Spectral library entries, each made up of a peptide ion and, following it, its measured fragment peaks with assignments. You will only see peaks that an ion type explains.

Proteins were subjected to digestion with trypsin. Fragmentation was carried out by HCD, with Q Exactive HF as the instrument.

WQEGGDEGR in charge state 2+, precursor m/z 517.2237
101.071 = 13% imm Q
102.056 = 10% imm E
158.093 = 13% y1-NH3
159.092 = 100% imm W
175.119 = 34% y1
232.141 = 21% y2
298.119 = 28% b2-NH3
315.145 = 17% b2
361.183 = 31% y3
415.175 = 14% y8-H2O++
590.253 = 43% y6
701.286 = 11% y7-H2O
719.295 = 70% y7
830.327 = 54% y8-NH3
847.354 = 22% y8
Confidence in the match: confident, 99%

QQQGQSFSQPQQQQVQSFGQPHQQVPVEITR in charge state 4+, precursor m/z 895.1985
101.072 = 45% a1
120.081 = 49% imm F
175.119 = 37% y1
216.098 = 23% internal QS
226.119 = 100% internal QP
235.119 = 20% internal PH
239.114 = 21% b2-H2O
240.098 = 58% b2-NH3
257.125 = 58% b2
314.146 = 20% internal QQG
354.178 = 67% internal QPQ
367.173 = 17% b3-H2O
368.157 = 57% b3-NH3
385.184 = 23% b3
389.251 = 17% y3
425.178 = 25% b4-NH3
442.205 = 18% b4
482.236 = 35% internal QPQQ
553.237 = 23% b5-NH3
610.295 = 28% internal PQQQQ
652.360 = 60% y11++
714.415 = 99% y6
744.900 = 19% y13++
813.483 = 17% y7
818.435 = 17% y14++
853.773 = 35% y22+++
861.950 = 32% y15++
917.469 = 34% y16-NH3++
925.979 = 23% y16++
941.542 = 18% y8
975.515 = 28% y17++
1001.444 = 23% b9-H2O
1019.454 = 19% b9
1069.601 = 17% y9
1303.714 = 38% y11
Confidence in the match: confident, 99%